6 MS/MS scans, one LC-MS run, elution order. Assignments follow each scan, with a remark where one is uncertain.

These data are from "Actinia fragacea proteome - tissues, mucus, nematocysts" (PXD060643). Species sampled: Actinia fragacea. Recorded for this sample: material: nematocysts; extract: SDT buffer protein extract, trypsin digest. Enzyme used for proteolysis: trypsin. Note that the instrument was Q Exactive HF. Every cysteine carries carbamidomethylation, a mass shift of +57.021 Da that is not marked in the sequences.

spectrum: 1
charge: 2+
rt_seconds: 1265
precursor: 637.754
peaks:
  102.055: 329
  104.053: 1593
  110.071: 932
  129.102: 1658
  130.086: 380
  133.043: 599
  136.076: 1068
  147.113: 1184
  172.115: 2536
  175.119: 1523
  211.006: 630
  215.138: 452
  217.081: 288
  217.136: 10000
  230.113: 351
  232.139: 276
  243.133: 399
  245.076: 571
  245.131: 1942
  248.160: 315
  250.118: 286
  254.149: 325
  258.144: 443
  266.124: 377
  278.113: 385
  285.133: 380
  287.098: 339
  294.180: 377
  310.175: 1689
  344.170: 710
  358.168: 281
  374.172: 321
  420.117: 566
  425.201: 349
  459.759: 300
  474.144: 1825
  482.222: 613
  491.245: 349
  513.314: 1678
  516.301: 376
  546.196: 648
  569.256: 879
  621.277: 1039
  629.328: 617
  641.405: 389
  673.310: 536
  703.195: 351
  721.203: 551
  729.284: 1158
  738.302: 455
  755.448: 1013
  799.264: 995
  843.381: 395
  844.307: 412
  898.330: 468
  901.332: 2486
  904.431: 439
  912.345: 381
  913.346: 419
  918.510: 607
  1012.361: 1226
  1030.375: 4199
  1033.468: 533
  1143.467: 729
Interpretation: MIEGDCSGDYK 0.99
Explained intensity: 58% | Stretches of unproven order: none
Fragment ions: {"102.055": "E immonium", "104.053": "M immonium", "129.102": "y1-H2O", "130.086": "y1-NH3", "133.043": "C(cam) immonium", "136.076": "Y immonium", "147.113": "y1", "215.138": "int IE-CO", "217.136": "a2", "243.133": "int IE", "245.131": "b2", "285.133": "y5^2+", "310.175": "y2", "374.172": "b3", "420.117": "int GDCS", "425.201": "y3", "482.222": "y4", "569.256": "y5", "729.284": "y6", "844.307": "y7", "901.332": "y8", "1012.361": "y9-H2O", "1030.375": "y9", "1143.467": "y10"}
Probably co-isolated: EDLYNKPIQR, charge 2, m/z 638.34; its peaks: y1 175.119, b2 245.076, y4 513.314, y5 641.405, y6 755.448, y7 918.510

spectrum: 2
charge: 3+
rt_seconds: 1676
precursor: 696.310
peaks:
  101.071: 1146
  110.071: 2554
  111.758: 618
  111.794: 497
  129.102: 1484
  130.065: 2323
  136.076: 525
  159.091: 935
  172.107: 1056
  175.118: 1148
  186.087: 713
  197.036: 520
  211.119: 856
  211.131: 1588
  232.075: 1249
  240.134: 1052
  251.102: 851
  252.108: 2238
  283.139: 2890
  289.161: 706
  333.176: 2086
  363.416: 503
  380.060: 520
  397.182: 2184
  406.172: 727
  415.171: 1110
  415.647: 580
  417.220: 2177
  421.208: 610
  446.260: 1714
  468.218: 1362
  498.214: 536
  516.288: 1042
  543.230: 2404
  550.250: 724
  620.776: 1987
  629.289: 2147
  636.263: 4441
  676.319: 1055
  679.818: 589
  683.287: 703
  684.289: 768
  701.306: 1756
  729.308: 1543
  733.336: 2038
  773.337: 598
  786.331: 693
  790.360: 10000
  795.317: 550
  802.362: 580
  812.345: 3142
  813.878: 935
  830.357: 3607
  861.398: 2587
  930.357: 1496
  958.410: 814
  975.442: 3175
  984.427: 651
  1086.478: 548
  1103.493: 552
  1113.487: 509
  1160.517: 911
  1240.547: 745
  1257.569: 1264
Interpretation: HNYQWTPGQNAGGCVQNR 0.90
Explained intensity: 67% | Stretches of unproven order: H1-N2
Fragment ions: {"101.071": "Q immonium", "110.071": "H immonium", "136.076": "Y immonium", "159.091": "W immonium", "175.118": "y1", "186.087": "int GQ", "252.108": "b2", "283.139": "int PGQ", "289.161": "y2", "397.182": "int PGQN", "406.172": "int NYQ", "415.171": "b3", "417.220": "y3", "468.218": "int PGQNA", "516.288": "y4", "543.230": "b4", "620.776": "y12-NH3^2+", "629.289": "y12^2+", "676.319": "y5", "679.818": "y13^2+", "729.308": "b5", "733.336": "y6", "773.337": "y7-NH3", "786.331": "b14^2+", "790.360": "y7", "802.362": "a6", "812.345": "b6-H2O", "830.357": "b6", "861.398": "y8", "958.410": "y9-NH3", "975.442": "y9", "984.427": "b8", "1086.478": "y10-NH3", "1103.493": "y10", "1160.517": "y11", "1240.547": "y12-NH3", "1257.569": "y12"}

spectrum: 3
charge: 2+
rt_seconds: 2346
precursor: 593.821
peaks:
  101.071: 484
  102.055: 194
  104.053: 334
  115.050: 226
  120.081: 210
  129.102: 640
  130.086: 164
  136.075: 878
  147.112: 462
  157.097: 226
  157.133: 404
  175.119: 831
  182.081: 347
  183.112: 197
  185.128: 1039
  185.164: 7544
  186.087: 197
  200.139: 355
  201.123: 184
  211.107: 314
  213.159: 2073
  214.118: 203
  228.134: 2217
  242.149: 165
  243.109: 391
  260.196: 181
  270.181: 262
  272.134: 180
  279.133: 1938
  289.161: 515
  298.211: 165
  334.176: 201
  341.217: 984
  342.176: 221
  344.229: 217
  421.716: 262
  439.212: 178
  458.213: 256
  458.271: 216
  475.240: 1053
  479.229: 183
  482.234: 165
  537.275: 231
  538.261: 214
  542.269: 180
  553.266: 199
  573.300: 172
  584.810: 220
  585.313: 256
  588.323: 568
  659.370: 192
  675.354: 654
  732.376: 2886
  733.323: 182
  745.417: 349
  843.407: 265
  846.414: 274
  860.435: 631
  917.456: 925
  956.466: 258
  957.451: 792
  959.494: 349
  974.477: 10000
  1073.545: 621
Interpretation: LVGGQGSIWNR 0.99
Explained intensity: 72% | Stretches of unproven order: none
Fragment ions: {"101.071": "Q immonium", "115.050": "int GG", "129.102": "int VG-CO", "157.097": "int VG", "175.119": "y1", "183.112": "int SI-H2O", "185.164": "a2", "186.087": "int GQ", "201.123": "int SI", "213.159": "b2", "214.118": "int VGG", "243.109": "int GGQ", "270.181": "b3", "272.134": "y2-NH3", "289.161": "y2", "342.176": "int VGGQ", "421.716": "y7-H2O^2+", "458.213": "y3-NH3", "475.240": "y3", "479.229": "y9-NH3^2+", "537.275": "y10^2+", "584.810": "precursor-H2O^2+", "585.313": "precursor-H2O^2+ isotope", "588.323": "y4", "675.354": "y5", "732.376": "y6", "843.407": "y7-NH3", "860.435": "y7", "917.456": "y8", "956.466": "y9-H2O", "957.451": "y9-NH3", "974.477": "y9", "1073.545": "y10"}

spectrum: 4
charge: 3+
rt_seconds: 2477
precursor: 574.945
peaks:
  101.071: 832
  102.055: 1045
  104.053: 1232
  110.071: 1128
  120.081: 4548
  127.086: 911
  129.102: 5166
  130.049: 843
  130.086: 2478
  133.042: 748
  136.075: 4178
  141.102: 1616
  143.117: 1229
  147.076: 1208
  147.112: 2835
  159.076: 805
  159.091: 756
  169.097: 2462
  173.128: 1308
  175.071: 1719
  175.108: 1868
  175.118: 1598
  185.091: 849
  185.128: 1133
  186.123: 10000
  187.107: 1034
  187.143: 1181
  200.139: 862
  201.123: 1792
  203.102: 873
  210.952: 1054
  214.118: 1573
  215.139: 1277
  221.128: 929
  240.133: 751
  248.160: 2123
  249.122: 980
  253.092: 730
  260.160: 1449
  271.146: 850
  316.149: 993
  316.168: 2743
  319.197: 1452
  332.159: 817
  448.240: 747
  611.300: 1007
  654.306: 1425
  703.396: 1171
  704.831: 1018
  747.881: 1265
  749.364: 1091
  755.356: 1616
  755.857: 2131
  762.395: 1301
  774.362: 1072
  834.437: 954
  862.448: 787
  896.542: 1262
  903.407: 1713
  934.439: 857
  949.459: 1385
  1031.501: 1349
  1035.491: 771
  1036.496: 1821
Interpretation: NVTTFEKEYYEATK 0.99
Explained intensity: 57% | Stretches of unproven order: N1-V2, F5-E6
Fragment ions: {"102.055": "E immonium", "120.081": "F immonium", "129.102": "y1-H2O", "130.086": "y1-NH3", "136.075": "Y immonium", "147.112": "y1", "173.128": "int VT-CO", "175.108": "int TT-CO", "185.091": "int TT-H2O", "186.123": "a2", "201.123": "int VT", "203.102": "int TT", "214.118": "b2", "221.128": "int TF-CO", "248.160": "y2", "249.122": "int TF", "319.197": "y3", "448.240": "y4", "611.300": "y5", "654.306": "y10^2+", "704.831": "y11^2+", "755.356": "y12^2+", "755.857": "y12^2+ isotope", "774.362": "y6", "903.407": "y7", "949.459": "b8", "1031.501": "y8"}

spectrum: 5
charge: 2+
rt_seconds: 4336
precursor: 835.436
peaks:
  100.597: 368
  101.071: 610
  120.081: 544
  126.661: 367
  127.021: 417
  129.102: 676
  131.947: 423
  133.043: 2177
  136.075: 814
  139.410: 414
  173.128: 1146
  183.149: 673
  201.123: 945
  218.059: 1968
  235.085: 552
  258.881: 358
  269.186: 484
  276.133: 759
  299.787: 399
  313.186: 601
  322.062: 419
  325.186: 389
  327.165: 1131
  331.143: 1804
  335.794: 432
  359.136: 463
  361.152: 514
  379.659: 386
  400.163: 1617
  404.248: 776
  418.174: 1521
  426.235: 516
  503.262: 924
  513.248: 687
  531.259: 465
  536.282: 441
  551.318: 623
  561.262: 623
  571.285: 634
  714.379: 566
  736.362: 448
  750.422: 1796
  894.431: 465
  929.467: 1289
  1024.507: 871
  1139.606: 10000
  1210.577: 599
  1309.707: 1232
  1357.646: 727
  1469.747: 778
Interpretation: SLCGLPINTYFSAVK 0.99
Explained intensity: 68% | Stretches of unproven order: S1-L2, P6-I7, N8-T9, S12-K15
Fragment ions: {"120.081": "F immonium", "129.102": "y1-H2O", "133.043": "C(cam) immonium", "136.075": "Y immonium", "173.128": "a2", "201.123": "b2", "218.059": "int CG", "325.186": "int PIN", "331.143": "int LCG", "361.152": "b3", "400.163": "b4-H2O", "404.248": "y4", "418.174": "b4", "426.235": "int PINT", "503.262": "a5", "513.248": "b5-H2O", "531.259": "b5", "551.318": "y5", "714.379": "y6", "736.362": "int PINTYF", "929.467": "y8", "1139.606": "y10", "1309.707": "y12", "1469.747": "y13"}

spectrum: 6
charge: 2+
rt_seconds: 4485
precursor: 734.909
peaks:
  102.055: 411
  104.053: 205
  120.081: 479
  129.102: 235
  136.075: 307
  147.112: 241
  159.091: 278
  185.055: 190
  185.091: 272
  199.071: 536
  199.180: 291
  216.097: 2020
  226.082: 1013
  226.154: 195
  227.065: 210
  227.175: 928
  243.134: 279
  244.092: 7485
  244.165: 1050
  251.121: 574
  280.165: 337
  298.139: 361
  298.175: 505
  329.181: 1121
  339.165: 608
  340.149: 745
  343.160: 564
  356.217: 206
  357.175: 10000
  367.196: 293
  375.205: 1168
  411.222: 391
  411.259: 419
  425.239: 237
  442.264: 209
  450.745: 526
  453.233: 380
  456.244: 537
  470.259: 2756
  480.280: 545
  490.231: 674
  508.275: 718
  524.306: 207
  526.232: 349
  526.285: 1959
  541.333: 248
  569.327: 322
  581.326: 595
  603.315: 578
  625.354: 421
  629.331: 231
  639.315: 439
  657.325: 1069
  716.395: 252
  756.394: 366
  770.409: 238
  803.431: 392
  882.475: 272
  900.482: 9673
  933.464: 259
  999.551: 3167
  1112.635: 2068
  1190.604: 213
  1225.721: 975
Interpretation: unassigned